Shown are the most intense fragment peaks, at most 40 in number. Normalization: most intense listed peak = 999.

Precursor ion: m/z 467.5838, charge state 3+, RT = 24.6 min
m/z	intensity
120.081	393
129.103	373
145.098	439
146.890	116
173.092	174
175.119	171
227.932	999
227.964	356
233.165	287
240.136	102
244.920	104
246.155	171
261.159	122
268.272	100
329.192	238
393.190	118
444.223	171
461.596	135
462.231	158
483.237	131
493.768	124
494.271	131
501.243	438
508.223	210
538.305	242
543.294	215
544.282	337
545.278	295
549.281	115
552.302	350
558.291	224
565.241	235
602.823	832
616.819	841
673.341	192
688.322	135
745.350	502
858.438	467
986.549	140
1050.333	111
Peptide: TAIEKLGPEEASR
How sure: secure, 99%
Modified residues: none | Elemental formula: C59H101N17O22 | Mass error: -0.8 ppm | Share of listed intensity explained: 26% | Bond coverage: 8 of 12 | Observed mass: 1399.730 Da | Order taken from the database: T1-A2, P8-E9, E10-S12
Fragment annotation:
120.081	393	?
129.103	373	?
145.098	439	a2
146.890	116	?
173.092	174	b2
175.119	171	y1
227.932	999	?
227.964	356	?
233.165	287	?
240.136	102	?
244.920	104	?
246.155	171	?
261.159	122	?
268.272	100	?
329.192	238	?
393.190	118	?
444.223	171	y4-H2O
461.596	135	?
462.231	158	y4
483.237	131	?
493.768	124	y9(2+)
494.271	131	y9(2+) M+1
501.243	438	?
508.223	210	?
538.305	242	?
543.294	215	?
544.282	337	?
545.278	295	?
549.281	115	y10-H2O(2+)
552.302	350	?
558.291	224	y10(2+)
565.241	235	?
602.823	832	?
616.819	841	?
673.341	192	?
688.322	135	y6
745.350	502	y7
858.438	467	y8
986.549	140	?
1050.333	111	?

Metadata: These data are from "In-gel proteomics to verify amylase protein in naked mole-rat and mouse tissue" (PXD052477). The study covers Mus musculus and Heterocephalus glaber. The study asks how naked mole-rat hearts handle glycogen under anoxia and whether amylase protein is present in naked mole-rat and mouse organs. Heart, liver and brain homogenates from both species were separated by SDS-PAGE, and bands in the expected amylase size ranges were excised and analysed by proteomics to verify amylase. Sample details: extract: in-gel tryptic digest. Protease: trypsin. The measurements used Orbitrap Exploris 480 as the mass spectrometer and HCD for fragmentation.